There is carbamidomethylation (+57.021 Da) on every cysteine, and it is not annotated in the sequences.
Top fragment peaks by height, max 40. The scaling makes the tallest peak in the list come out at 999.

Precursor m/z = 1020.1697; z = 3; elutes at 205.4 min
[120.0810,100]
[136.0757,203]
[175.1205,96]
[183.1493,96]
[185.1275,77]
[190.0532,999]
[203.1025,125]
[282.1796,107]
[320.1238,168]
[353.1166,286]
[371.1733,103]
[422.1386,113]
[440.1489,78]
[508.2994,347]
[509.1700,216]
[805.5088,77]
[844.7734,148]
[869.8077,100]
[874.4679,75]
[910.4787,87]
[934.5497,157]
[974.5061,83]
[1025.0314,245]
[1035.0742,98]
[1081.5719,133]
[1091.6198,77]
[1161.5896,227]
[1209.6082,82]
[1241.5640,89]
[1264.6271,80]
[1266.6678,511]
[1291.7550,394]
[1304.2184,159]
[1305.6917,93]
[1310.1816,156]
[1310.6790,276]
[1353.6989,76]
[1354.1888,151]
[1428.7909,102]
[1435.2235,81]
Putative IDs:
#1 (ac)-M(ox)YSSPLCLTQDEFHPFIEALLPHVR | 0.99
PTMs: acetylation on the N-terminus and oxidation on M1
Chemical formula: C139H208N34O40S2
Calculated monoisotopic mass: 3057.4729 Da
Precursor mass error: +4.7 ppm
Explained intensity: 78%
Neutral mass: 3057.487 Da
Order not shown by the fragments: P5-L6, D11-H14, P15-I17, A19-L21, P22-V24
Peaks accounted for:
120.0810  Imm-F
136.0757  Imm-Y
175.1205  y1
185.1275  internal AL
190.0532  b1
353.1166  b2
371.1733  internal PLC
422.1386  b3-H2O
440.1489  b3
508.2994  y4
509.1700  b4-H2O
805.5088  y7
910.4787  y15^2
934.5497  y8
974.5061  y16^2
1025.0314  y17^2
1081.5719  y18^2
1161.5896  y19^2
1209.6082  y20-NH3^2
1266.6678  y21^2
1291.7550  y11
1310.1816  y22^2
1310.6790  y22^2 M+1
1353.6989  y23^2
1354.1888  y23^2 M+1
1435.2235  y24^2

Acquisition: This one is from Homo sapiens. Experimental condition: material: prostate tissue, FFPE radical prostatectomy; extract: whole cell protein extract, FASP digest; method: super-SILAC spike-in, SAX fractionation, Q Exactive. The proteins were cleaved with trypsin. The method of fragmentation was HCD.